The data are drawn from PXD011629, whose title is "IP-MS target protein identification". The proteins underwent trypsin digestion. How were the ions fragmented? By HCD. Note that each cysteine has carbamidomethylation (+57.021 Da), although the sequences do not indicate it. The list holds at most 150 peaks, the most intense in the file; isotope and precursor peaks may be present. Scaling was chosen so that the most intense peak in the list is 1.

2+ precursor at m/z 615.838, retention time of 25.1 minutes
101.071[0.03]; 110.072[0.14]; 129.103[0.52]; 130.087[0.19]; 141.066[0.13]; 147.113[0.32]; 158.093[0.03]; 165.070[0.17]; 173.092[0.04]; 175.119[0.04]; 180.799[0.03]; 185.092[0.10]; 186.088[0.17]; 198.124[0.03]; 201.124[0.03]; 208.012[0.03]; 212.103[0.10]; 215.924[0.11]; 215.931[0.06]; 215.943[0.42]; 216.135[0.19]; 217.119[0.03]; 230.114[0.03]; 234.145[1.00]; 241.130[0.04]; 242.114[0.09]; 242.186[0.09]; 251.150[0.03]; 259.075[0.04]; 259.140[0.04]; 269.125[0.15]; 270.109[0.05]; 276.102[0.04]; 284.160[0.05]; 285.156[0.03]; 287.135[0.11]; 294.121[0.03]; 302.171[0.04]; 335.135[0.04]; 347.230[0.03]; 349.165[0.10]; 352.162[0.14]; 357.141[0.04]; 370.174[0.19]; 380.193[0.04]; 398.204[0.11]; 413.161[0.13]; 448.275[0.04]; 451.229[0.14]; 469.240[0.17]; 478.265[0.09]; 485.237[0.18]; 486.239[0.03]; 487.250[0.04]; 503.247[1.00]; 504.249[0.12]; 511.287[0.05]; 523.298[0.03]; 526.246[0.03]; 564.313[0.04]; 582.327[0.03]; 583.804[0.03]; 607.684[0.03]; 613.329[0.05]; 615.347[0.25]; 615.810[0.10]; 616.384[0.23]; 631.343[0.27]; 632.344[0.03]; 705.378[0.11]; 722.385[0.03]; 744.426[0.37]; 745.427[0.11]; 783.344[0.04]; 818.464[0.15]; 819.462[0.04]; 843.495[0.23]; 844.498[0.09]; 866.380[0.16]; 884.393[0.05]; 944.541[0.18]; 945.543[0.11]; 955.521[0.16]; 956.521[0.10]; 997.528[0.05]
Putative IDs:
* GGATTVLKPGN[+0.9840]SK	99%
Modified residues: deamidation on N11; Chemical formula: C52H91N15O19; Calculated monoisotopic mass: 1229.6616 Da; Explained intensity: 63%; Source protein: ETS-related transcription factor Elf-1 (ELF1, P32519); Residues: 339-351; Protein's organism: Homo sapiens; Precursor neutral mass: 1229.661 Da
Ions assigned: 129.103 y1-H2O+ | 130.087 y1-NH3+ | 147.113 y1+ | 158.093 a3+ | 173.092 int AT | 186.088 b3+ | 201.124 int TV | 212.103 int GAT-H2O | 216.135 y2-H2O+ | 217.119 y2-NH3+ | 230.114 int GAT | 234.145 y2+ | 242.186 int LK | 259.140 a4+ | 269.125 b4-H2O+ | 270.109 int PGN[+0.9840] | 284.160 int TTV-H2O | 287.135 b4+ | 302.171 int TTV | 357.141 int PGN[+0.9840]S | 370.174 b5-H2O+ | 398.204 int KPGN[+0.9840] | 469.240 b6-H2O+ | 485.237 y5-H2O+ | 486.239 y5-H2O+ 13C | 487.250 b6+ | 503.247 y5+ | 504.249 y5+ 13C | 523.298 y10++ | 582.327 b7-H2O+ | 613.329 y6-H2O+ | 631.343 y6+ | 632.344 y6+ 13C | 744.426 y7+ | 745.427 y7+ 13C | 843.495 y8+ | 844.498 y8+ 13C | 944.541 y9+ | 945.543 y9+ 13C | 997.528 b11+